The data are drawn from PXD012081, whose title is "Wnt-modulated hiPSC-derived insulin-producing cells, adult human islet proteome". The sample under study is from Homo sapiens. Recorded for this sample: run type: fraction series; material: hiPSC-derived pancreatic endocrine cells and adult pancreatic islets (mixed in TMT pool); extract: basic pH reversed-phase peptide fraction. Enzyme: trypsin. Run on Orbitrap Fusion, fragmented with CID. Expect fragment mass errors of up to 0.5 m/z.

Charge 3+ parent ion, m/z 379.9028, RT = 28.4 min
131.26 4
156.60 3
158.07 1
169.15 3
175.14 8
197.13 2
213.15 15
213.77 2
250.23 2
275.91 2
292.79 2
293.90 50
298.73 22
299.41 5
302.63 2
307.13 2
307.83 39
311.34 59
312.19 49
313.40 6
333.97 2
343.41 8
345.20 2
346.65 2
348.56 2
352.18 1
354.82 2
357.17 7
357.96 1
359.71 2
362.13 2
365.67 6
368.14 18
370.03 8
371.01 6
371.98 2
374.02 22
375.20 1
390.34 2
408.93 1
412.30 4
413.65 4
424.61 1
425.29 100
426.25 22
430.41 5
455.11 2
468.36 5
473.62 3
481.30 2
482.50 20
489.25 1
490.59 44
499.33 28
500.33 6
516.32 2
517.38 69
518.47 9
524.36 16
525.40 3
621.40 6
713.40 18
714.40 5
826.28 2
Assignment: [+229.1629]-LSSPVLHR
How sure: 99%
Competing matches: none
PTMs: a TMT 6/10/11-plex tag on the N-terminus
Calculated monoisotopic mass: 1136.6869 Da
Precursor error: -0.3 ppm
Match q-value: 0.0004
From protein: Drebrin (DBN1, Q16643)
Residues: 140-147
Measured neutral mass: 1136.687 Da
Residues the ladder does not order: none
Peak assignments:
131.26 4 n/a
156.60 3 y2 2+
158.07 1 n/a
169.15 3 n/a
175.14 8 y1
197.13 2 n/a
213.15 15 y3 2+
213.77 2 n/a
250.23 2 n/a
275.91 2 n/a
292.79 2 n/a
293.90 50 n/a
298.73 22 b4-H2O 2+
299.41 5 n/a
302.63 2 n/a
307.13 2 n/a
307.83 39 b4 2+
311.34 59 y5 2+
312.19 49 y2
313.40 6 n/a
333.97 2 n/a
343.41 8 b1
345.20 2 n/a
346.65 2 n/a
348.56 2 n/a
352.18 1 n/a
354.82 2 y6 2+
357.17 7 n/a
357.96 1 n/a
359.71 2 n/a
362.13 2 n/a
365.67 6 n/a
368.14 18 n/a
370.03 8 n/a
371.01 6 n/a
371.98 2 n/a
374.02 22 p-H2O 3+
375.20 1 n/a
390.34 2 n/a
408.93 1 n/a
412.30 4 b2-H2O
413.65 4 n/a
424.61 1 n/a
425.29 100 y3
426.25 22 y3 isotope
430.41 5 b2
455.11 2 n/a
468.36 5 n/a
473.62 3 n/a
481.30 2 n/a
482.50 20 b7 2+
489.25 1 n/a
490.59 44 n/a
499.33 28 b3-H2O
500.33 6 b3-H2O isotope
516.32 2 n/a
517.38 69 b3
518.47 9 b3 isotope
524.36 16 y4
525.40 3 y4 isotope
621.40 6 y5
713.40 18 b5
714.40 5 b5 isotope
826.28 2 n/a